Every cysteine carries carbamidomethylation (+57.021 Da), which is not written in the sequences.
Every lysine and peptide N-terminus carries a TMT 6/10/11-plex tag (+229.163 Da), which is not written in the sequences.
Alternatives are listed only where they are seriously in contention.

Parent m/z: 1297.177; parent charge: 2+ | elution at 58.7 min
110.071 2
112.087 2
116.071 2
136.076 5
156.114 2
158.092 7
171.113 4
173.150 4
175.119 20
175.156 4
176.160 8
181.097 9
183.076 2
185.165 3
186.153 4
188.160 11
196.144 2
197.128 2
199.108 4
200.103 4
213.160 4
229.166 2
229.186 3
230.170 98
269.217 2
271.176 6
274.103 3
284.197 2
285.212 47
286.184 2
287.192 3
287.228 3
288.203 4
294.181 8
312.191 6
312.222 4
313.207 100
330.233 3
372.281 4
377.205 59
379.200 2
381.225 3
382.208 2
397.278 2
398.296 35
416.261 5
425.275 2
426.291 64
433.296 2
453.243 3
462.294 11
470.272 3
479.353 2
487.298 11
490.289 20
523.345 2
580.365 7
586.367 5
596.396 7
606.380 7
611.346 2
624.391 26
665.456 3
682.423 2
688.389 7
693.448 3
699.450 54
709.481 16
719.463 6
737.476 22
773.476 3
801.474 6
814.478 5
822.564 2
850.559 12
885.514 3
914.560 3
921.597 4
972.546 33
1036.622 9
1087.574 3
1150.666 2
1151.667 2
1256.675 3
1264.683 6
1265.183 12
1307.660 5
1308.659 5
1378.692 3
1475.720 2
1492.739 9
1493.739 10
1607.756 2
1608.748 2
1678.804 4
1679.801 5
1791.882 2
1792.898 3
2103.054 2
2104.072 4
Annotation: 112.09 Imm-R-NH3; 136.08 Imm-Y; 158.09 y1-NH3; 175.12 y1; 230.17 tag ion; 271.18 y2-NH3; 274.10 internal-DSA; 284.20 internal-LVA; 288.20 y2; 294.18 internal-LPT-H2O; 312.19 internal-LPT; 377.21 b1; 416.26 y3; 425.28 internal-LPTI; 426.29 b2-CH4SO; 462.29 a2; 470.27 y4-NH3; 487.30 y4; 490.29 b2; 523.35 b3-CH4SO; 586.37 y5; 624.39 b4-CH4SO; 682.42 y6-NH3; 688.39 b4; 699.45 y6; 737.48 b5-CH4SO; 773.48 a5; 801.47 b5; 814.48 y7; 850.56 b6-CH4SO; 885.51 y8; 914.56 b6; 921.60 b7-CH4SO; 972.55 y9; 1036.62 b8-CH4SO; 1087.57 y10; 1150.67 b9-CH4SO; 1151.67 b9-CH4SO+i; 1264.68 parent-CH4SO^2; 1265.18 parent-CH4SO^2+i; 1307.66 y12; 1308.66 y12+i; 1378.69 y13; 1475.72 y14-NH3; 1492.74 y14; 1493.74 y14+i; 1607.76 y15; 1608.75 y15+i; 1678.80 y16; 1679.80 y16+i; 1791.88 y17; 1792.90 y17+i; 2103.05 y20; 2104.07 y20+i
Possible identities:
1. M(ox)LPTIIADNAGYDSADLVAQLR at M+1 (prob. 0.90)
PTMs: oxidation on M1
Protein: T-complex protein 1 subunit beta (Cct2, P80314)
Protein positions: 445-466
Species: Mus musculus
Measured neutral mass: 2592.339 Da (M+1 peak)
Order taken from the database: P3-T4, G11-Y12

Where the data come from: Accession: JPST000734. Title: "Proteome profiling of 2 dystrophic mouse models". Species: Mus musculus. Recorded for this sample: strain: C57BL/6 background; material: tibialis anterior muscle; health: mixed: healthy and Duchenne muscular dystrophy models; time: 16 weeks of age; multiplexed genotypes: wild type, mdx, mdx52 (3 mice each); fraction: IEF fraction 11. Protease: trypsin. Which instrument and fragmentation? Q Exactive and HCD.